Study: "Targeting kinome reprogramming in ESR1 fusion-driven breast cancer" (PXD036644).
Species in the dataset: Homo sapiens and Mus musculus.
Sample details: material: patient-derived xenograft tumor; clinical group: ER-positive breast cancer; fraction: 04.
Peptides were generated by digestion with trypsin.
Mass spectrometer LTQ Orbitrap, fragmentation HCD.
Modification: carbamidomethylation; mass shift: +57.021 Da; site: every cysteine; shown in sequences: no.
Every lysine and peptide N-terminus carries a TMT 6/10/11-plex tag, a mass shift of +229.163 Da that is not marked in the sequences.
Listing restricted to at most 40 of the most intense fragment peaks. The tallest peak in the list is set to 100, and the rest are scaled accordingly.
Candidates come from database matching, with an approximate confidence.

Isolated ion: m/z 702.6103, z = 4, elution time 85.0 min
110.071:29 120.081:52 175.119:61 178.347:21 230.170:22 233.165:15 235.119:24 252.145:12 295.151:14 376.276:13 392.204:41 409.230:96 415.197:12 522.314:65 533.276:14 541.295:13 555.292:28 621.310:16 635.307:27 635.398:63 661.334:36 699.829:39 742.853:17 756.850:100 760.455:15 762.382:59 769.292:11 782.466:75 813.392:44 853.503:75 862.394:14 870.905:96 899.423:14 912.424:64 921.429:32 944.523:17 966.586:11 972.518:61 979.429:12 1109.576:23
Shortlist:
- DTSQTPLHCENLDTLAFILPHR, probability 99%
PTMs: only the fixed ones; Theoretical neutral mass: 2806.4275 Da; Explained intensity: 88%; Bond coverage: 17 of 21; Organism: Homo sapiens; Stretches of unproven order: D1-S3, P6-L7, P20-H21
What each peak is:
110.071  immonium H
120.081  immonium F
175.119  y1
230.170  whole tag
235.119  int. PH
295.151  y2-NH3
392.204  y3-NH3
409.230  y3
522.314  y4
533.276  b3
555.292  b8 2+
635.307  b9 2+
635.398  y5
661.334  b4
699.829  b10 2+
756.850  b11 2+
762.382  b5
782.466  y6
813.392  b12 2+
853.503  y7
862.394  b13-NH3 2+
870.905  b13 2+
912.424  b14-H2O 2+
921.429  b14 2+
944.523  a7
966.586  y8
972.518  b7
1109.576  b8